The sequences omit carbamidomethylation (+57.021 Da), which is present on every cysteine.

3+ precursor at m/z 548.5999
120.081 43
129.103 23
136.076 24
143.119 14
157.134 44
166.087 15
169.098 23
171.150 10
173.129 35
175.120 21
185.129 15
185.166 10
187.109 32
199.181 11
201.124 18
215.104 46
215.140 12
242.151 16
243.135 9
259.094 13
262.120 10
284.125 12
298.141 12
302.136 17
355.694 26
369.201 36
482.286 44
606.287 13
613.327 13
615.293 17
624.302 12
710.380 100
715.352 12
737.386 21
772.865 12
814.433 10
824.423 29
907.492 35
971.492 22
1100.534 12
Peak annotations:
* 710.380 = y6
* 215.104 = b2
* 482.286 = y4
* 120.081 = imm F
* 369.201 = y3
* 173.129 = internal-SL-28
* 187.109 = a2
* 824.423 = y7
* 355.694 = y6^2
* 971.492 = y8
* 175.120 = y1
* 201.124 = internal-SL
* 302.136 = b3
* 615.293 = y10^2
* 606.287 = y10-18^2
* 613.327 = y5
* 259.094 = internal-EE
* 215.140 = internal-LE-28
* 284.125 = b3-18
* 772.865 = y13^2
* 715.352 = y12^2
* 1100.534 = y9
* 262.120 = internal-FN
* 243.135 = internal-LE
Peptide call: VDSLEEFNPMLGHR - secure
Molecular formula: C71H110N20O23S | Theoretical neutral mass: 1642.7773 Da | Precursor mass error: +0.3 ppm | Matched intensity: 67% | Bond coverage: 12 of 13 | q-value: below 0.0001 | Precursor neutral mass: 1642.778 Da | Stretches of unproven order: G12-H13

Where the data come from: Recorded for this sample: organism: mouse cecal microbiota; treatment: 100% U-13C glucose labelling; medium: deoxygenated M9 medium with 0.3 g/L sodium thioglycolate; setting: anaerobic incubation. Protein cleavage by trypsin. The measurements used Orbitrap Fusion Lumos as the mass spectrometer and HCD for fragmentation.